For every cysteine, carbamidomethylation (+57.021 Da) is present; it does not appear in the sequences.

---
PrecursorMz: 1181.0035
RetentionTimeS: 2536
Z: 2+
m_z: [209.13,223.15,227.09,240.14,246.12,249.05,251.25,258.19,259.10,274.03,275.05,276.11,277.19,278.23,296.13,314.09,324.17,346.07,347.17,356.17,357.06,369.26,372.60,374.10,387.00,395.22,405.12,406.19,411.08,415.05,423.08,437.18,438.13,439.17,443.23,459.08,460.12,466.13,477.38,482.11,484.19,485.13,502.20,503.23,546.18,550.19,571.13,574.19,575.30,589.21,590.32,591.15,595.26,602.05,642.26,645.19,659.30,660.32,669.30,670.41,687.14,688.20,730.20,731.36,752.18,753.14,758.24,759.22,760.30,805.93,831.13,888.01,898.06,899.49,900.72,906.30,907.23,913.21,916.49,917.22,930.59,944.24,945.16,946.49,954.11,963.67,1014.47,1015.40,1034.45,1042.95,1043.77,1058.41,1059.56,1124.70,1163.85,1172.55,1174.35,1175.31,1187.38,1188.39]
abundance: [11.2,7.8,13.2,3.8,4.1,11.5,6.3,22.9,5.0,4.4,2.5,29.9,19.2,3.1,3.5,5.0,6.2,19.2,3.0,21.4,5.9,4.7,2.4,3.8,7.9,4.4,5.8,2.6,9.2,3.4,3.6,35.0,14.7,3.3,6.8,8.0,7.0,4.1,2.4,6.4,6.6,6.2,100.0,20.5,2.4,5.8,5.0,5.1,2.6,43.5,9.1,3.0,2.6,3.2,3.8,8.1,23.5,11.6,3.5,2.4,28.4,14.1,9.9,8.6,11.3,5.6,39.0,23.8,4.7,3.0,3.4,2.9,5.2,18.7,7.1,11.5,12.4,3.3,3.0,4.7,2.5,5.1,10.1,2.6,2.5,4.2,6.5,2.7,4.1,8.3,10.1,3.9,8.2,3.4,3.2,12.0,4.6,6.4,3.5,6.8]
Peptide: IYCLHAWNECDFYSPEEK
Confidence: firm
PTMs: only the fixed ones
Molecular formula: C106H145N25O33S2
Theoretical neutral mass: 2359.9878 Da
Precursor mass error: +2.0 ppm
Matched intensity: 54%
Bond coverage: 14 of 17
Protein: Uncharacterized protein YdfG (ydfG, P96684)
Residues: 69-86
Measured neutral mass: 2359.992 Da
Ion assignments: 249.05 a2, 258.19 y2-H2O, 276.11 y2, 405.12 y3, 437.18 b3, 484.19 y4-H2O, 502.20 y4, 503.23 y4 iso1, 550.19 b4, 589.21 y5, 590.32 y5 iso1, 659.30 a5, 669.30 b5-H2O, 687.14 b5, 688.20 b5 iso1, 730.20 a6, 752.18 y6, 753.14 y6 iso1, 758.24 b6, 759.22 b6 iso1, 899.49 y7, 906.30 y14^2, 916.49 a7, 1014.47 y8, 1015.40 y8 iso1, 1042.95 y16^2, 1058.41 b8, 1174.35 y9, 1187.38 b9

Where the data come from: organism=Bacillus subtilis subsp. subtilis NCIB 3610 = ATCC 6051 = DSM 10. Sample details: strain: NCIB 3610; material: pellicle biofilm cells; time: 28 h. Proteolytic enzyme: trypsin. Frag. method: HCD. Fragment m/z values are accurate only to about 0.5.